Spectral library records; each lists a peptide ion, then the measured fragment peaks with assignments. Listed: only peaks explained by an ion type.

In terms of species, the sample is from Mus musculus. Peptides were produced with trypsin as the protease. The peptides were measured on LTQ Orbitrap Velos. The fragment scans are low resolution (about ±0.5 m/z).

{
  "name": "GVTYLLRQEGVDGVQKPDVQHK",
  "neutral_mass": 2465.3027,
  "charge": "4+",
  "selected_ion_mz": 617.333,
  "peaks": [[771.0, 100, "y20 3+"], [645.3, 41, "y17 3+"], [683.0, 31, "y18 3+"], [607.5, 25, "y16 3+"], [704.0, 23, "y13 2+"], [832.5, 14, "y15 2+"], [626.0, 11, "y11 2+"], [531.0, 9, "b9 2+"], [600.1, 9, "b11-H2O 2+"], [675.5, 5, "y12 2+"], [534.3, 4, "b5"]]
}
Certainty: 99%